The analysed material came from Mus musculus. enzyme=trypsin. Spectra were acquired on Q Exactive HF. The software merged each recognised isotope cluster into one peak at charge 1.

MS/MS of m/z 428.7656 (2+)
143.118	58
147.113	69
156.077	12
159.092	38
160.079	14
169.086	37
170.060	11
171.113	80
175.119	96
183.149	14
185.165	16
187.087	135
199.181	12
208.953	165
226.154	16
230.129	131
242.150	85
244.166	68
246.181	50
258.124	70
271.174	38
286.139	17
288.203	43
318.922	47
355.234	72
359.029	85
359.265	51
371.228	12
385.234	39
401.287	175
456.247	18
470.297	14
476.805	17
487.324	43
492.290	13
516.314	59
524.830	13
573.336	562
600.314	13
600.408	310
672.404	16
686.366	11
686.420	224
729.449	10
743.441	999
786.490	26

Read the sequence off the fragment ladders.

Given a precursor m/z of 428.7656 and a charge of 2+, the neutral mass equals 855.517 Da.

y series, C-terminal residue first, counted from water plus a proton (19.018):
y1 175.119: +156.101 = R
y2 288.203: +113.084 = L/I
y3 401.287: +113.084 = L/I
y4 516.314: +115.027 = D
y5 573.336: +57.022 = G
y6 686.420: +113.084 = L/I
y7 743.441: +57.021 = G
Final y -> MH+: 113.08 = L/I

b-ion ladder, read starting at the N-terminus, from a single proton (1.007):
b2 171.113: +170.106 = a mass that would fit A + V, or G + L/I
b 456.247: +285.134 = a mass that would fit E + R, or V + W
Delta (MH+ - H2O - last b): 382.27 = residues not identified by this step

IGIGDIIR, calculated mass 855.518 Da, is the peptide that was matched. The mass differences alone cannot distinguish L from I.

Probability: 0.99
Fragment annotation: 175.119 y1, 288.203 y2, 401.287 y3, 516.314 y4, 573.336 y5, 686.420 y6, 743.441 y7, 171.113 b2, 456.247 b5, 271.174 y2-NH3, 143.118 a2, 286.139 int IGD